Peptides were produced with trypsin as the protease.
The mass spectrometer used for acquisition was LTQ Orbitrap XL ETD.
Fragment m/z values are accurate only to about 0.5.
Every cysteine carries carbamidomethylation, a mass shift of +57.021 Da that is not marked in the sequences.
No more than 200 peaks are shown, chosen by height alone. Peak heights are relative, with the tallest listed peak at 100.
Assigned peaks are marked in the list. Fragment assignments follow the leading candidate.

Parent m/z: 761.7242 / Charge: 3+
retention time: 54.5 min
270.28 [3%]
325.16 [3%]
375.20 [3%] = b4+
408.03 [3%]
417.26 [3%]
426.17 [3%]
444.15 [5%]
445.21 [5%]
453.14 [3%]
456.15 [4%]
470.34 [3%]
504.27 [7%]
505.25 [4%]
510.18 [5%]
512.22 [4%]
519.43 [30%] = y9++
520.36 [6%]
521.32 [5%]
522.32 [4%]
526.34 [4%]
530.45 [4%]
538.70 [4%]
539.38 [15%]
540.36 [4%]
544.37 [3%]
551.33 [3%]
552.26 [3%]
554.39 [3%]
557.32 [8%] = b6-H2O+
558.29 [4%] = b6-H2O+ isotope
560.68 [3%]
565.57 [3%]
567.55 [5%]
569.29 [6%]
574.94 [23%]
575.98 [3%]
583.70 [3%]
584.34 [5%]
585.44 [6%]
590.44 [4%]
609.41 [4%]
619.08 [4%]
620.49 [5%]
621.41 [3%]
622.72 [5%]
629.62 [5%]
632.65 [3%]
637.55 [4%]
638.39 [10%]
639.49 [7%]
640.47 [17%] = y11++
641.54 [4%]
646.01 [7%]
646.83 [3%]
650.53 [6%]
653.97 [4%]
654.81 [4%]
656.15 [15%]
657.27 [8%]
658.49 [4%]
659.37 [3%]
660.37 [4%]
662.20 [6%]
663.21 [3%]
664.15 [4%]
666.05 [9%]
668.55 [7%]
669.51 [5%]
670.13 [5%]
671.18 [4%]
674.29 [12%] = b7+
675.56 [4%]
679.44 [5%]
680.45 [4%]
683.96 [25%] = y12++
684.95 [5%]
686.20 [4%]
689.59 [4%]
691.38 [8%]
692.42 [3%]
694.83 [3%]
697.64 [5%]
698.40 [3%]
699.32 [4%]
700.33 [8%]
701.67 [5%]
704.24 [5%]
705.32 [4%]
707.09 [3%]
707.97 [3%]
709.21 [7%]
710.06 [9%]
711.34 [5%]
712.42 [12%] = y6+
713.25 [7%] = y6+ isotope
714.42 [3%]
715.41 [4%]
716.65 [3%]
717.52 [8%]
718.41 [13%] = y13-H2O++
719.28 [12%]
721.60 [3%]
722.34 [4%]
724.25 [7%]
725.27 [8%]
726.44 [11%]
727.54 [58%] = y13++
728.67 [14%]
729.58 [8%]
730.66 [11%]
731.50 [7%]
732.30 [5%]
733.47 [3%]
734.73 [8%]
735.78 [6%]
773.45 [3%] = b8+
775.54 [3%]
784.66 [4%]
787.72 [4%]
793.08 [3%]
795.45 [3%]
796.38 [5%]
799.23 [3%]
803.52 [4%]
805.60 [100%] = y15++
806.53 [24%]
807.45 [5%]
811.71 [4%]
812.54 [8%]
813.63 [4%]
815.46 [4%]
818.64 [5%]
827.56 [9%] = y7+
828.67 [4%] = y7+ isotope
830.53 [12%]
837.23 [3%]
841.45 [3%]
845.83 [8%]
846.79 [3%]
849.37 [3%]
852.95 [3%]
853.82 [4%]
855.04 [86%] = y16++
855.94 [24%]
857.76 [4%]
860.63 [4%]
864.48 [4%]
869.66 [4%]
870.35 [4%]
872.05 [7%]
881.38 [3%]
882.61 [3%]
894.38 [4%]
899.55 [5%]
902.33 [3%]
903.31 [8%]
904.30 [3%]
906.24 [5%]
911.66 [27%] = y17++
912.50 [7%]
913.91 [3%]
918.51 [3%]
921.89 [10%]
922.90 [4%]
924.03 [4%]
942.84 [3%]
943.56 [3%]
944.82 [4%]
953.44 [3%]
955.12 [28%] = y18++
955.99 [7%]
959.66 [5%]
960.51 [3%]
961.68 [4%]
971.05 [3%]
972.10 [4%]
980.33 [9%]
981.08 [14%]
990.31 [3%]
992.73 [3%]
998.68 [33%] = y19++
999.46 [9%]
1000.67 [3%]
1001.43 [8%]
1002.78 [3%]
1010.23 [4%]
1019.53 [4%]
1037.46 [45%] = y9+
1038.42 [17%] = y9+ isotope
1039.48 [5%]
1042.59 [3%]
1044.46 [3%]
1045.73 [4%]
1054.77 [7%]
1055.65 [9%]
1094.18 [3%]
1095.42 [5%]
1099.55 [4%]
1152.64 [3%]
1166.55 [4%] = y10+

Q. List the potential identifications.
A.
1) SSLSSLVVGSSLEPLDSHQQGR (prob. 0.98)